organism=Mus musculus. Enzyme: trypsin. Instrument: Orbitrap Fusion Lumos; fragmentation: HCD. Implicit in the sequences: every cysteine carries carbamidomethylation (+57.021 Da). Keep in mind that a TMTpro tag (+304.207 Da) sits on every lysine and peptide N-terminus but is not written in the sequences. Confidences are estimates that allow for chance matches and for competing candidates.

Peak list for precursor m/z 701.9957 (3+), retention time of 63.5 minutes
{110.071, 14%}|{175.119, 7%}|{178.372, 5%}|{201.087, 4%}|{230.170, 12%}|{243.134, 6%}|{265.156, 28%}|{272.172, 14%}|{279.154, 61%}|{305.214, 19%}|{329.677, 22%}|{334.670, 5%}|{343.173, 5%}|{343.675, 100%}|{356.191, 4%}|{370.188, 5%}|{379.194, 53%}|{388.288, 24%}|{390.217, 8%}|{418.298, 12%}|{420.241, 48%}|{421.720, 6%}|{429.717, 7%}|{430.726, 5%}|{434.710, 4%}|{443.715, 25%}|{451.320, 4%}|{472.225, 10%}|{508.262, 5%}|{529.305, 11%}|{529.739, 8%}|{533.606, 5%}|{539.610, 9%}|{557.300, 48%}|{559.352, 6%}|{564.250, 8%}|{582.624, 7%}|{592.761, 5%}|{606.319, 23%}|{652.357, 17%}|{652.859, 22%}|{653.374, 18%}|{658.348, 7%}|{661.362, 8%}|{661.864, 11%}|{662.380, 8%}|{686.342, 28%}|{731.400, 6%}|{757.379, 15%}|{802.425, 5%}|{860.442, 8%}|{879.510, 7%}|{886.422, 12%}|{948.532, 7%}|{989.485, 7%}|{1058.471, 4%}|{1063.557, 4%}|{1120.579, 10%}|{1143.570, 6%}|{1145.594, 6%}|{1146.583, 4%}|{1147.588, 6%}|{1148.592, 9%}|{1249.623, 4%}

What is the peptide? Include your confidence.
DHEAEGDS[Phospho]GKEEL
Certainty: 0.99

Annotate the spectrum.
imm. H 110.071
internal-EA 201.087
y2-H2O 243.134
b2^2 279.154
whole tag 305.214
b3-H2O^2 334.670
b3^2 343.675
b4-H2O^2 370.188
b4^2 379.194
b1 420.241
b5-H2O^2 434.710
b5^2 443.715
b6^2 472.225
a2 529.305
b7^2 529.739
b2 557.300
b8-H3PO4^2 564.250
b9-H3PO4^2 592.761
a3 658.348
b3 686.342
b4 757.379
y5 879.510
b5 886.422
y6-H3PO4 948.532
b7 1058.471
y7-H3PO4 1063.557
y8-H3PO4 1120.579
y9-H3PO4 1249.623

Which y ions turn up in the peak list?
y5.